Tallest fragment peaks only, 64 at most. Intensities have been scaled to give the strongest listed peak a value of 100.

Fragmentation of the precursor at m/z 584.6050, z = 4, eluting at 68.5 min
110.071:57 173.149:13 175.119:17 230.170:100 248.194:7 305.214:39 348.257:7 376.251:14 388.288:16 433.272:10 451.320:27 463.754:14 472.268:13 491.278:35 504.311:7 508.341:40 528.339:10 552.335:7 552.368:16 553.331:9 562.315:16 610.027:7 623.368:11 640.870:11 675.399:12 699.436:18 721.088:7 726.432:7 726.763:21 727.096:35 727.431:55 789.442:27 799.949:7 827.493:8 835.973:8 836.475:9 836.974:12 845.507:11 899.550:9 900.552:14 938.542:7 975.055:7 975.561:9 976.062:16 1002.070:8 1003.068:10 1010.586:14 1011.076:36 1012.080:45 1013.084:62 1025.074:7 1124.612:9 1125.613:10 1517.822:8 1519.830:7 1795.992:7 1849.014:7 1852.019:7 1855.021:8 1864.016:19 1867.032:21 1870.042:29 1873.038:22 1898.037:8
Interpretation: [TMTpro]-ADIK[TMTpro]EDK[TMTpro]DGK[TMTpro] (90%)
Monoisotopic mass: 2334.3901 Da; Mass error: +0.3 ppm; Explained intensity: 18%; Bonds covered: 6 of 9; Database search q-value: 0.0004; Taxon: Homo sapiens; Neutral mass: 2334.391 Da; Order taken from the database: I3-D6
Annotation: 305.214 whole tag, 348.257 a1, 376.251 b1, 451.320 y1, 491.278 b2, 508.341 y2, 528.339 y4++, 610.027 b8+++, 623.368 y3, 640.870 b6++
Probably mixed in: [TMTpro]-QELNHQFTK[TMTpro], charge 3, m/z 585.00; its peaks: 552.368 y2, 562.315 b2, 675.399 b3, 699.436 y3, 789.442 b4, 827.493 y4

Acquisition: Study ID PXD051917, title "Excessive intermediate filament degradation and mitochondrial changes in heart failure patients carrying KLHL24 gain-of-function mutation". Derived from Homo sapiens. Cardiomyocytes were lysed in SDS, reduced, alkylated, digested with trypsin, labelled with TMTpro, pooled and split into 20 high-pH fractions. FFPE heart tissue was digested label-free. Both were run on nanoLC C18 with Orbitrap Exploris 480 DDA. The digesting enzyme was trypsin. Instrument: Orbitrap Exploris 480, HCD.